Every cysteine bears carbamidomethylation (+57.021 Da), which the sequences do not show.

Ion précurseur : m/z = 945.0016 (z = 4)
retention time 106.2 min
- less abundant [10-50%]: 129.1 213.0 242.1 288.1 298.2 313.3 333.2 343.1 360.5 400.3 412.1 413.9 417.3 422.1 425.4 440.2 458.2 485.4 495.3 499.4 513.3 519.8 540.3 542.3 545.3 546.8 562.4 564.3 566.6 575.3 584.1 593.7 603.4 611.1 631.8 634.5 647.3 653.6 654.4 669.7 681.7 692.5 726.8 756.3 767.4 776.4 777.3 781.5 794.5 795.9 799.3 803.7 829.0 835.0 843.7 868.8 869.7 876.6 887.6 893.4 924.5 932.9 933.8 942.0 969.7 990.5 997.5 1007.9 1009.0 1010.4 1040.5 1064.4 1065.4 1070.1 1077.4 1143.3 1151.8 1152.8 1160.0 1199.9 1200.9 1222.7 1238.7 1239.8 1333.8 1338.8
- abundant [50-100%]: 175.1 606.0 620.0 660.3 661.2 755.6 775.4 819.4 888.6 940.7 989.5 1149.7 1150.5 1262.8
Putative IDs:
1. KTGPGLVTAGDIGAVGDIQILNPDLVICTLDDGAEIR - 0.99
Molecular formula: C163H274N44O56S; Calculated mass: 3775.9666 Da; Error: +2.8 ppm; Protein match: DNA-directed RNA polymerase subunit alpha (rpoA, B7L0S5); Location: 108-144; Residues the ladder does not order: K1-V7, T8-D11, I12-A14, G16-D17, I18-I20, L21-V26, G33-A34
Assignments: 175.1 y1 | 288.1 y2 | 400.3 y3-NH3 | 417.3 y3 | 495.3 y9^2+ | 499.4 b11^2+ | 545.3 y5 | 575.3 y10^2+ or b13-H2O^2+ | 620.0 b14^2+ | 653.6 b7 | 660.3 y6 | 669.7 b15^2+ | 755.6 b17^2+ | 775.4 y7 | 776.4 y7 isotope | 888.6 y8 | 932.9 b20^2+ | 940.7 precursor-H2O^4+ | 989.5 y9 | 990.5 y9 isotope | 997.5 b11 | 1149.7 y10 | 1150.5 y10 isotope | 1238.7 b14 | 1262.8 y11

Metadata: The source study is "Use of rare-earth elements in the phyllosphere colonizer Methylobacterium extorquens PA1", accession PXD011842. The material is from Methylorubrum extorquens PA1. Sample conditions: strain: PA1; material: bacterial cells. Proteins were digested with trypsin. The instrument was Orbitrap Fusion, and the fragmentation method was HCD. Fragment m/z values are accurate only to about 0.5.